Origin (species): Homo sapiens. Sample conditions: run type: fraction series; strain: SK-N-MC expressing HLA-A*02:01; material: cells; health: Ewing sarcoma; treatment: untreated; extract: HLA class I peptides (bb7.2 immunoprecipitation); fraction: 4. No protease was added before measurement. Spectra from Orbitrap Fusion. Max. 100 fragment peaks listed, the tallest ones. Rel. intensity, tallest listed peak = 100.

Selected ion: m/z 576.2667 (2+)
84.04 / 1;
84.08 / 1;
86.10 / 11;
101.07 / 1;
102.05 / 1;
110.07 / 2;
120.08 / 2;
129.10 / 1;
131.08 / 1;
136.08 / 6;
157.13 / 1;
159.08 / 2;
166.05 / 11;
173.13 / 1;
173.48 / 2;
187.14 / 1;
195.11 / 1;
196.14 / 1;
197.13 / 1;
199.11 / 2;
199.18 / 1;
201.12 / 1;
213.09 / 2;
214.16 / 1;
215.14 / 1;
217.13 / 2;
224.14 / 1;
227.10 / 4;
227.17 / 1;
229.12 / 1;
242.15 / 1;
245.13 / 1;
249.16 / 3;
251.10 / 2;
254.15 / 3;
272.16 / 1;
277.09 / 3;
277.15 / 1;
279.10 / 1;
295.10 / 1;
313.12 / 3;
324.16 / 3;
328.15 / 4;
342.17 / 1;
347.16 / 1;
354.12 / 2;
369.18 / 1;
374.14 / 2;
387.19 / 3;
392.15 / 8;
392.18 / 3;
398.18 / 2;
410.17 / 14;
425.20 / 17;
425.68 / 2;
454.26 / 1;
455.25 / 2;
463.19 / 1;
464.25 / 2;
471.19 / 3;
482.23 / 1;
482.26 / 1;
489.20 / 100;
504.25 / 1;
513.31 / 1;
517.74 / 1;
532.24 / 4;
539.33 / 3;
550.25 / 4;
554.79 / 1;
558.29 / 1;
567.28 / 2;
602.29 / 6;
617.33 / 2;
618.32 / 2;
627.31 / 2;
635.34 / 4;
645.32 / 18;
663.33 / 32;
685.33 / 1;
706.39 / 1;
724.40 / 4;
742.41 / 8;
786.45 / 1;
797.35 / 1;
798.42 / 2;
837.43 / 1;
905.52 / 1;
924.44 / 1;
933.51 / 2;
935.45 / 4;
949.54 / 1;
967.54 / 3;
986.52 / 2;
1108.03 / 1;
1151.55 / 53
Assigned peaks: [(166.05, "y1 +M(+15.99)"), (295.10, "y2 +E"), (392.15, "y3 +P"), (489.20, "y4 +P"), (602.29, "y5 +L"), (159.08, "b2 +GT"), (272.16, "b3 +L"), (387.19, "b4 +D"), (550.25, "b5 +Y"), (663.33, "b6 +L"), (277.09, "y2-18"), (328.15, "y3-64"), (374.14, "y3-18"), (425.20, "y4-64"), (471.19, "y4-18"), (254.15, "b3-18"), (369.18, "b4-18"), (532.24, "b5-18"), (645.32, "b6-18"), (131.08, "a2"), (635.34, "a6"), (187.14, "internal TL-28"), (195.11, "internal PP"), (197.13, "internal TL-18"), (199.11, "internal PE-28"), (201.12, "internal LD-28"), (215.14, "internal TL"), (227.10, "internal PE"), (229.12, "internal LD"), (249.16, "internal YL-28"), (251.10, "internal DY-28"), (277.15, "internal YL"), (279.10, "internal DY"), (324.16, "internal PPE"), (392.18, "internal LDY"), (84.04, "Imm-E-18"), (86.10, "Imm-L/I"), (102.05, "Imm-E"), (136.08, "Imm-Y")]
Peptide candidates:
1) GTLDYLPPEM(+15.99): 0.99
Chemical formula: C51H78N10O18S | Theoretical neutral mass: 1150.5216 Da | Mass error: -2.4 ppm | Share of listed intensity explained: 63% | Bond coverage: 8 of 9 | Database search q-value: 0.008